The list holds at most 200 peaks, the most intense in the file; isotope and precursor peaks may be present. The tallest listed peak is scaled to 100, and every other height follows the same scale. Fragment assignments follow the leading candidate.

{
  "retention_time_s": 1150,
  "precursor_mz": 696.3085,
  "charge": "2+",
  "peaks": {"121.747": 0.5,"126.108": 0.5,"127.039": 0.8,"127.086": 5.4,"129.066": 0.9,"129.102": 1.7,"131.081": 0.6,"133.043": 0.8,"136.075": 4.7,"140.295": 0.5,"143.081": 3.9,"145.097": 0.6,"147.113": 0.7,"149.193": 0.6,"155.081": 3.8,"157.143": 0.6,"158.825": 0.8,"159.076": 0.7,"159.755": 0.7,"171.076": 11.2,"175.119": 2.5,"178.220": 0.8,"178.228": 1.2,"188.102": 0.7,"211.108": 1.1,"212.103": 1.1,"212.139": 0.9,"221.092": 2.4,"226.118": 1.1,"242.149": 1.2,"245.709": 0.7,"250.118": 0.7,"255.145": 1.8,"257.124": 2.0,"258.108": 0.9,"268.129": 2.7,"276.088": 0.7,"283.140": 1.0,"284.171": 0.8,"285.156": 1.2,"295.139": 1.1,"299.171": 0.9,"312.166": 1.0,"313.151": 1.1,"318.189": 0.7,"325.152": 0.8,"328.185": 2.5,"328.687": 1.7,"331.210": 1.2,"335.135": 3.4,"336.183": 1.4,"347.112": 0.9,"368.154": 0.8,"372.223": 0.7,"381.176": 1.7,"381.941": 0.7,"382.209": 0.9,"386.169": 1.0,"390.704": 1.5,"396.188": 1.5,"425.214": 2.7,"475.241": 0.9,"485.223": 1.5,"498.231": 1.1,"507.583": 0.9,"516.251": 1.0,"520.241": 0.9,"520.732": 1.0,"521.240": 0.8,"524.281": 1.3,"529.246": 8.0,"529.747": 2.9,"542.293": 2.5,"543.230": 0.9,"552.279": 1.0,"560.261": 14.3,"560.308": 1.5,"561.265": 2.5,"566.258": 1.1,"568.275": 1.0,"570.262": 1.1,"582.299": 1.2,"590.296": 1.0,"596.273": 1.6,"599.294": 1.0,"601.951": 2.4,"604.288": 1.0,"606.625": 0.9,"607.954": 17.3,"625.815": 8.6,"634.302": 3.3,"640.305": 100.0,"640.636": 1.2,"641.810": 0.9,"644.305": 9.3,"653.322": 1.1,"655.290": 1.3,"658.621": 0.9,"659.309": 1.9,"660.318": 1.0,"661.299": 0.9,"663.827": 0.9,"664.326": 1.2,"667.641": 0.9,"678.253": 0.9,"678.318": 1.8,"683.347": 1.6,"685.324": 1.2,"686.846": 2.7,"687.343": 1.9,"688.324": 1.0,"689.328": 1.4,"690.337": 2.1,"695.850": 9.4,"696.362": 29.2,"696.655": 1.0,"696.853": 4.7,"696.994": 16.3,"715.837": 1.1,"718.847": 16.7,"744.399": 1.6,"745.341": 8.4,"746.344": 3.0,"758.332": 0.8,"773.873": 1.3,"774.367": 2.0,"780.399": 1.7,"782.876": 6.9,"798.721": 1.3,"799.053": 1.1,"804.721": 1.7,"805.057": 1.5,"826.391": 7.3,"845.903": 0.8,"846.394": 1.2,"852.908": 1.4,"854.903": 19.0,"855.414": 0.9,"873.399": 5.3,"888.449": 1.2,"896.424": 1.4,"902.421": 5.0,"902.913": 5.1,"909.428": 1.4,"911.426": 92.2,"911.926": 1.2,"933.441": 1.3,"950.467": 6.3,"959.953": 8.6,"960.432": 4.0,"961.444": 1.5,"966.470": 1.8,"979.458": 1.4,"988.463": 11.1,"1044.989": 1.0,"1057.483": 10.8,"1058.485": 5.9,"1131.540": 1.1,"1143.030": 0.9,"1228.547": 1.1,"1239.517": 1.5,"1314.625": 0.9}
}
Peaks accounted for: [(175.119, "y1"), (560.261, "y4"), (688.324, "y5"), (745.341, "y6"), (873.399, "y7"), (960.432, "y8"), (1057.483, "y9"), (529.246, "y9^2+"), (1228.547, "y11"), (221.092, "b2"), (335.135, "b3"), (543.230, "y4-17"), (520.241, "y9-18^2+"), (520.732, "y9-17^2+"), (133.043, "imm C(cam)"), (136.075, "imm Y"), (529.747, "y9^2+ M+1"), (561.265, "y4 M+1"), (746.344, "y6 M+1"), (1058.485, "y9 M+1")]
Sequences that fit:
#1 YGNPSQGQPC[Carbamidomethyl]QR, strong
Chemical formula: C56H86N20O20S
Calculated mass: 1390.6048 Da
Protein: Basement membrane-specific heparan sulfate proteoglycan core protein (HSPG2, P98160)
Residues: 1254-1265
Organism: Homo sapiens
Specificity: one end was not made by the enzyme

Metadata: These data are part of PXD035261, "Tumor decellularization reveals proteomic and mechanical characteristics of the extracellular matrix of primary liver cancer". Origin (species): Homo sapiens. The proteins underwent trypsin digestion. Run on Orbitrap Fusion Lumos, fragmented with HCD.